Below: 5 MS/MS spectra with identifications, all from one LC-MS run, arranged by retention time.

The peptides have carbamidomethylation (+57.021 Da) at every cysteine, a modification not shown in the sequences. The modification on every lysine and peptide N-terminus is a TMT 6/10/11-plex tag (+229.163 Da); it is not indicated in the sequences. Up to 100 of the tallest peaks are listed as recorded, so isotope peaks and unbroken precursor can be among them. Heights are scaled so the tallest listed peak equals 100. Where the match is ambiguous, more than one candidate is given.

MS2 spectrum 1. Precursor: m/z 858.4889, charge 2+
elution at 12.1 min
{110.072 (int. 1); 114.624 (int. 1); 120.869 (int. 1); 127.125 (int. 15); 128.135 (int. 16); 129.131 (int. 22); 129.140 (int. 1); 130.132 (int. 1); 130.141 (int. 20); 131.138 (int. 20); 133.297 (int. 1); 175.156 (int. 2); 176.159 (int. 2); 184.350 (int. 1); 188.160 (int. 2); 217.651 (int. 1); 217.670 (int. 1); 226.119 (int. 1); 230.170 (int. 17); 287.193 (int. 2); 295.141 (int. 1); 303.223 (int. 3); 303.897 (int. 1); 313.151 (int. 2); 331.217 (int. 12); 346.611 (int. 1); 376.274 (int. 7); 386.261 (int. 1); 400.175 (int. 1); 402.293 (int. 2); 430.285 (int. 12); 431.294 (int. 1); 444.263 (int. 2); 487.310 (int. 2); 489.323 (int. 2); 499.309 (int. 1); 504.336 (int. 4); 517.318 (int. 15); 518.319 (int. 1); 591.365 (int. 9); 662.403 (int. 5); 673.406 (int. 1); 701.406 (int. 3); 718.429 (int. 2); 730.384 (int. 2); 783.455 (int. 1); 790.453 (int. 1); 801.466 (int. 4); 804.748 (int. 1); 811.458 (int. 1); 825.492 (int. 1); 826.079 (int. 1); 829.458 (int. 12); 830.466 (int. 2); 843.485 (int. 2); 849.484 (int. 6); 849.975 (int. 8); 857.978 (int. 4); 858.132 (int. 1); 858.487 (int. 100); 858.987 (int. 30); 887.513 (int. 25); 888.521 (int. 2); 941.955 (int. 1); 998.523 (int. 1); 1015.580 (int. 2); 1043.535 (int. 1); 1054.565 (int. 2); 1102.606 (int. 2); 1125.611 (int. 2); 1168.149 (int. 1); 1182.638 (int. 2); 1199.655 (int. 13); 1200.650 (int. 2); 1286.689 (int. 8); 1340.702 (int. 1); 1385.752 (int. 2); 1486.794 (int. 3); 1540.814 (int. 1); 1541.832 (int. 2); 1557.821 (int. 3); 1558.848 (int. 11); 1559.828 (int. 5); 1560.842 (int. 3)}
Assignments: 127.125 is reporter; 128.135 is reporter; 129.131 is reporter; 129.140 is reporter; 130.132 is reporter; 130.141 is reporter; 131.138 is reporter; 226.119 is internal QP; 230.170 is cleaved tag; 295.141 is internal PSQ-H2O; 303.223 is a1; 313.151 is internal PSQ; 331.217 is b1; 376.274 is y1; 402.293 is a2; 430.285 is b2; 444.263 is y6++; 487.310 is y2-NH3; 489.323 is a3; 499.309 is b3-H2O; 504.336 is y2; 517.318 is b3; 518.319 is b3 M+1; 591.365 is y3; 662.403 is y4; 673.406 is a5; 701.406 is b5; 790.453 is y5; 801.466 is a6; 811.458 is b6-H2O; 829.458 is b6; 830.466 is b6 M+1; 849.484 is parent-H2O++; 849.975 is parent-NH3++; 858.487 is parent++; 858.987 is parent++ M+1; 887.513 is y6; 888.521 is y6 M+1; 1015.580 is y7; 1054.565 is b8; 1102.606 is y8; 1125.611 is b9; 1182.638 is y9-NH3; 1199.655 is y9; 1200.650 is y9 M+1; 1286.689 is y10; 1340.702 is b11; 1385.752 is y11
Sequence: TVSPSQPQASQK
P(correct): 0.99
Share of listed intensity explained: 86% | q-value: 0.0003 | Protein: RNA-binding protein 33 (RBM33, A0A8V1A2D8)

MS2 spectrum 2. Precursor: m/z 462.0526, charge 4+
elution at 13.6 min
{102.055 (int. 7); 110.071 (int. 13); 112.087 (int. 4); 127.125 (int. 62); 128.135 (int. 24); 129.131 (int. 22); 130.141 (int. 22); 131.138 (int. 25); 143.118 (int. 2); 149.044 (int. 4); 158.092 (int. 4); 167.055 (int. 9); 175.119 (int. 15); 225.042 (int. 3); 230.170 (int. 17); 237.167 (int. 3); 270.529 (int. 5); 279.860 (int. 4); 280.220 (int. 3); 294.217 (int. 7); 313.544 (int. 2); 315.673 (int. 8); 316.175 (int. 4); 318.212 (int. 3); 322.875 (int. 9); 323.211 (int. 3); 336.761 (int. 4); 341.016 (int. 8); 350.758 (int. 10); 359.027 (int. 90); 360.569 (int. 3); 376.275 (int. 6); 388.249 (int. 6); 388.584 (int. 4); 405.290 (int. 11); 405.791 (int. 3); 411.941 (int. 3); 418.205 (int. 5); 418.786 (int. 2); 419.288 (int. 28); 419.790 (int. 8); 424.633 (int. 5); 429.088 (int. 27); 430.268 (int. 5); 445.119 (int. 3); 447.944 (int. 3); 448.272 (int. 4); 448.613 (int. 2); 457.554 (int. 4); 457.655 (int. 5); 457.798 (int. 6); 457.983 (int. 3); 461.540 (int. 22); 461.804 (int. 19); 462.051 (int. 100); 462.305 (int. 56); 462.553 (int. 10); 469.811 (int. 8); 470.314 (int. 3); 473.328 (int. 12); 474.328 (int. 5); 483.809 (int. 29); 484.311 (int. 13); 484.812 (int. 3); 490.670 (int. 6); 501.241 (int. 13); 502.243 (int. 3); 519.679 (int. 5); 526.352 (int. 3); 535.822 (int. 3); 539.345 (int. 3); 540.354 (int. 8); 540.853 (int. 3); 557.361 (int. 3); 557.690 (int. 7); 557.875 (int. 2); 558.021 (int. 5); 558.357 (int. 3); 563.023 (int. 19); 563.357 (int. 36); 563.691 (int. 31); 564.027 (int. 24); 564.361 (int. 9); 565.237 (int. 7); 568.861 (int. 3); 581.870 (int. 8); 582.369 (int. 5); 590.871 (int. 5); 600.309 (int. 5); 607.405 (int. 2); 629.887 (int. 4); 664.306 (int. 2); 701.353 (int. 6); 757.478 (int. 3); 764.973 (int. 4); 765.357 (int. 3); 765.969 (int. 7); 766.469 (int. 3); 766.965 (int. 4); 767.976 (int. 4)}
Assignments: 102.055 is immonium E; 112.087 is immonium R-NH3; 127.125 is reporter; 128.135 is reporter; 129.131 is reporter; 130.141 is reporter; 131.138 is reporter; 158.092 is y1-NH3; 175.119 is y1; 230.170 is cleaved tag; 294.217 is b1++; 457.554 is parent-H2O++++; 457.655 is b6+++; 457.798 is parent-NH3++++; 462.051 is parent++++; 462.305 is parent++++ M+1; 462.553 is parent++++ M+2; 490.670 is b7+++; 519.679 is b8+++; 557.690 is b9+++; 558.021 is b9+++ M+1; 558.357 is b9+++ M+2; 629.887 is y9++
Sequence: KVEKVVVSNR
P(correct): 0.90
Share of listed intensity explained: 38% | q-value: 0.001 | Protein: Heat shock protein HSP 90-alpha (HSP90AA1, P11501)

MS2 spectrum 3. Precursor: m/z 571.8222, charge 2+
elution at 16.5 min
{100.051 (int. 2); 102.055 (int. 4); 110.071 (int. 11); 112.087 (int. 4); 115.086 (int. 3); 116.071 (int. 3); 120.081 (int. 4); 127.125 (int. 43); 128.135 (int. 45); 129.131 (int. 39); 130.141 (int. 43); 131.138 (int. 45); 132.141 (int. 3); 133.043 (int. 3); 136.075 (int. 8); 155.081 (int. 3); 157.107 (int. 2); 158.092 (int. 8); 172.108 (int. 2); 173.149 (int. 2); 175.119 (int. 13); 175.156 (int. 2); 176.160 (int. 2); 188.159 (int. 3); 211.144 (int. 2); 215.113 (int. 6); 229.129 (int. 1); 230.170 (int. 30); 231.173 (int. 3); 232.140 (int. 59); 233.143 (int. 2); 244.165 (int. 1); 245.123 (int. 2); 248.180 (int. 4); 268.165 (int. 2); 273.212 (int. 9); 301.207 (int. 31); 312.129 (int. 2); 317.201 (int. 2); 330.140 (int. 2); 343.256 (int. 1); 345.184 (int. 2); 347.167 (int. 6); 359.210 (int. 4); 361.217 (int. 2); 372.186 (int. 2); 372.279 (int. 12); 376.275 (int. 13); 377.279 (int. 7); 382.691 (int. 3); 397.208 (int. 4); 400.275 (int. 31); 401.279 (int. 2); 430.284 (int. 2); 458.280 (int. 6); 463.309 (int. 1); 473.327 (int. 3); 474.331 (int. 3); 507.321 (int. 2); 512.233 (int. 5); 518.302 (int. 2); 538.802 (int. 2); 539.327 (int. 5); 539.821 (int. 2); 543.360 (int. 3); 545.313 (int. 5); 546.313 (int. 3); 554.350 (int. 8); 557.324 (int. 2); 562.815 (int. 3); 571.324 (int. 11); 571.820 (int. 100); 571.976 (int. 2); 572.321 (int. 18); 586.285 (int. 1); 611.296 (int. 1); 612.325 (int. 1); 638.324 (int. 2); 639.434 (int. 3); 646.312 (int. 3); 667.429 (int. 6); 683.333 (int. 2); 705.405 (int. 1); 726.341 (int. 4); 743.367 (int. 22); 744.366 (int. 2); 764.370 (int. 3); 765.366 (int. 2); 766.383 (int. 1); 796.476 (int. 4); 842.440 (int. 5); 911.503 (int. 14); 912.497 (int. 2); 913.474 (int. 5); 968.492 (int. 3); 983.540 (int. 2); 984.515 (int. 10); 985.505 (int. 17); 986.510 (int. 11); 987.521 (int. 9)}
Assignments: 102.055 is immonium E; 112.087 is immonium R-NH3; 127.125 is reporter; 128.135 is reporter; 129.131 is reporter; 130.141 is reporter; 131.138 is reporter; 132.141 is reporter M+1; 155.081 is internal PG; 157.107 is y1-H2O; 158.092 is y1-NH3; 175.119 is y1; 215.113 is y2-NH3; 230.170 is cleaved tag; 231.173 is cleaved tag M+1; 232.140 is y2; 233.143 is y2 M+1; 268.165 is internal PGL; 273.212 is a1; 301.207 is b1; 330.140 is y3-NH3; 347.167 is y3; 372.186 is y7++; 372.279 is a2; 397.208 is internal PGLE; 400.275 is b2; 401.279 is b2 M+1; 512.233 is internal PGLED; 554.350 is b4; 562.815 is parent-H2O++; 571.820 is parent++; 572.321 is parent++ M+1; 639.434 is a5; 646.312 is y6; 667.429 is b5; 726.341 is y7-NH3; 743.367 is y7; 744.366 is y7 M+1; 796.476 is b6; 842.440 is y8; 911.503 is b7
Sequence: AVPGLEDGR
P(correct): 0.99
Share of listed intensity explained: 75% | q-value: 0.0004 | Protein: Inter-alpha-trypsin inhibitor heavy chain 5 (ITIH5, A0A8V0XQ82)

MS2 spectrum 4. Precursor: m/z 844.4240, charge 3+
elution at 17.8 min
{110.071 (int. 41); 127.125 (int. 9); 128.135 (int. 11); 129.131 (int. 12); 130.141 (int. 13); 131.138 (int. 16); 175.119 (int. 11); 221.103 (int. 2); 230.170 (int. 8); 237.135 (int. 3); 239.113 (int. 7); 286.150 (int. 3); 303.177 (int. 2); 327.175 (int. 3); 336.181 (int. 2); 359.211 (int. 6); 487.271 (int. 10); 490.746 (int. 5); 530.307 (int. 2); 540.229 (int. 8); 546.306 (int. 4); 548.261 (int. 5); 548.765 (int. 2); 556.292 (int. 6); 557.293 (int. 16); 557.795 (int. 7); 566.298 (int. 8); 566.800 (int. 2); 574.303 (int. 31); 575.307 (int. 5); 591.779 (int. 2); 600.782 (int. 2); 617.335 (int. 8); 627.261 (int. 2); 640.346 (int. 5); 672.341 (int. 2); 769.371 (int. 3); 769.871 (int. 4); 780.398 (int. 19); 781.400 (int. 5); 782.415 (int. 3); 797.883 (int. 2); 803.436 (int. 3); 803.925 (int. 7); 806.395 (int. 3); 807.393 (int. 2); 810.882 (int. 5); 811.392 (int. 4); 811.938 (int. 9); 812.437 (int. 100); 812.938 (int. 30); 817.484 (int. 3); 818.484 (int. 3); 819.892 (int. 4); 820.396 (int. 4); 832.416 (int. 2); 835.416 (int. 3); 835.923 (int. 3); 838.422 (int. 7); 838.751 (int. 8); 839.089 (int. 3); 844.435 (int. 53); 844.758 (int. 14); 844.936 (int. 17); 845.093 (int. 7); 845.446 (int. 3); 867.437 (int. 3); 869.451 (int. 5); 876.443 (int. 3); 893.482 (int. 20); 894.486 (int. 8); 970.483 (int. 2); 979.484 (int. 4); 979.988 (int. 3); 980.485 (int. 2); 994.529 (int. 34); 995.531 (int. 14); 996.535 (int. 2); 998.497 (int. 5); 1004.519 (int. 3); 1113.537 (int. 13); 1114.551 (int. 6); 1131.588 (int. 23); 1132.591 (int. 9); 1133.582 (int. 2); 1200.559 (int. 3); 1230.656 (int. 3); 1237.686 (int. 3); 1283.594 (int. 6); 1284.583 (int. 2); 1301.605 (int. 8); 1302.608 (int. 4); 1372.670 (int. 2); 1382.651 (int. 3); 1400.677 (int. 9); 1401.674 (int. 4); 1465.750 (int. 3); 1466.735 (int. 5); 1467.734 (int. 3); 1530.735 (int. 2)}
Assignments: 110.071 is immonium H; 127.125 is reporter; 128.135 is reporter; 129.131 is reporter; 130.141 is reporter; 131.138 is reporter; 175.119 is y1; 221.103 is internal HT-H2O; 230.170 is cleaved tag; 237.135 is internal VH; 239.113 is internal HT; 286.150 is y2-NH3; 303.177 is y2; 359.211 is b1; 487.271 is b2; 530.307 is y4; 540.229 is internal PPTED; 546.306 is a3; 556.292 is b3-H2O; 557.293 is y9-H2O++; 557.795 is y9-H2O++ M+1; 566.298 is y9++; 566.800 is y9++ M+1; 574.303 is b3; 575.307 is b3 M+1; 617.335 is y5; 627.261 is internal PPTEDS; 769.371 is b12++; 769.871 is b12++ M+1; 780.398 is y6; 781.400 is y6 M+1; 810.882 is b13-H2O++; 819.892 is b13++; 820.396 is b13++ M+1; 838.422 is parent-H2O+++; 838.751 is parent-H2O+++ M+1; 839.089 is parent-H2O+++ M+2; 867.437 is b14-H2O++; 869.451 is b6; 876.443 is b14++; 893.482 is y7; 894.486 is y7 M+1; 970.483 is y17-H2O++; 979.484 is y17++; 979.988 is y17++ M+1; 980.485 is y17++ M+2; 994.529 is y8; 995.531 is y8 M+1; 996.535 is y8 M+2; 998.497 is b7; 1131.588 is y9; 1132.591 is y9 M+1; 1200.559 is b9; 1230.656 is y10; 1283.594 is b10-H2O; 1301.605 is b10; 1302.608 is b10 M+1; 1372.670 is a11; 1382.651 is b11-H2O; 1400.677 is b11; 1401.674 is b11 M+1
Sequence: EQSPPTEDSTVHTIYSQVQR
P(correct): 0.99
Share of listed intensity explained: 59% | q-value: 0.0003

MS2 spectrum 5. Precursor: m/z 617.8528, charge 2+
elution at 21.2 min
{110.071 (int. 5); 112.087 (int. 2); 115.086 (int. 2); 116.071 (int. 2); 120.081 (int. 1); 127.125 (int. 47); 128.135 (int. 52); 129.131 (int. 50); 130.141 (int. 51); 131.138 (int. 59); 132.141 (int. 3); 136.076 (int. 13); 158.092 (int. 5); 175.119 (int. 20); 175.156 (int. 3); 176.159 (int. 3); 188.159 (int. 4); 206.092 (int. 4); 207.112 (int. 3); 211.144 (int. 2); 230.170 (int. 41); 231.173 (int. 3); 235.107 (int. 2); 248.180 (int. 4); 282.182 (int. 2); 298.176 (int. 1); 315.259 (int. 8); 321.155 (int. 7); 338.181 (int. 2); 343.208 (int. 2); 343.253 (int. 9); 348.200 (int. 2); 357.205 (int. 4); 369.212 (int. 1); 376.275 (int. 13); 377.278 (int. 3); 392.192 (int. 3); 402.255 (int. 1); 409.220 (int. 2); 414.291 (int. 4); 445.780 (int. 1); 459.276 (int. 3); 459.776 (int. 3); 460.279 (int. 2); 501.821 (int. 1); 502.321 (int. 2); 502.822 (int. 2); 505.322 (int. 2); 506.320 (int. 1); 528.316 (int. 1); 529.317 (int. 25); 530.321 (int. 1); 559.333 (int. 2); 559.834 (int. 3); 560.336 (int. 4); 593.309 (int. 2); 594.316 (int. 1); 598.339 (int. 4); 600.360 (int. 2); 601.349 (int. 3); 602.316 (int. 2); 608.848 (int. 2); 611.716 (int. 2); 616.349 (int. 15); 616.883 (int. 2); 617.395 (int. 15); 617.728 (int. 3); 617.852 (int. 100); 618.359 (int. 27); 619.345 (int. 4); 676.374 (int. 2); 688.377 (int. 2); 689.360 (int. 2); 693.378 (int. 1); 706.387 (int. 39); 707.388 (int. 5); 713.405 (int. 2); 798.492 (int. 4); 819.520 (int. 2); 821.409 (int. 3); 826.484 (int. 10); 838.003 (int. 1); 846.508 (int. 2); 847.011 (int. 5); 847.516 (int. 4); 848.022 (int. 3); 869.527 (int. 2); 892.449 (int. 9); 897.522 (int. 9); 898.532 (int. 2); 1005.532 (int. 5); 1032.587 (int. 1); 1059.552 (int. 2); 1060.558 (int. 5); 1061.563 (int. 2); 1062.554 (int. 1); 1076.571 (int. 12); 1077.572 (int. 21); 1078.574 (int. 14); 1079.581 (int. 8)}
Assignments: 112.087 is immonium R-NH3; 127.125 is reporter; 128.135 is reporter; 129.131 is reporter; 130.141 is reporter; 131.138 is reporter; 132.141 is reporter M+1; 136.076 is immonium Y; 158.092 is y1-NH3; 175.119 is y1; 207.112 is internal AY-CO; 211.144 is internal PL; 230.170 is cleaved tag; 231.173 is cleaved tag M+1; 235.107 is internal AY; 282.182 is internal PLA; 298.176 is internal SPL; 315.259 is a1; 321.155 is y2-NH3; 338.181 is y2; 343.253 is b1; 369.212 is internal SPLA; 392.192 is y3-NH3; 409.220 is y3; 414.291 is b2; 529.317 is b3; 530.321 is b3 M+1; 598.339 is b4-H2O; 608.848 is parent-H2O++; 617.852 is parent++; 618.359 is parent++ M+1; 688.377 is y6-H2O; 689.360 is y6-NH3; 706.387 is y6; 707.388 is y6 M+1; 713.405 is b5; 798.492 is a6; 821.409 is y7; 826.484 is b6; 869.527 is a7; 892.449 is y8; 897.522 is b7; 898.532 is b7 M+1
Sequence: LADSPLAYR
P(correct): 0.99
Share of listed intensity explained: 74% | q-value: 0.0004 | Protein: RNA-binding protein 14 (RBM14, A0A8V0X366)

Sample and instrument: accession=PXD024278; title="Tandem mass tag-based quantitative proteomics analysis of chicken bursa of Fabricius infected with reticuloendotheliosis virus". Sample source (organism): Gallus gallus. Protease: trypsin. These are HCD spectra acquired on Q Exactive Plus.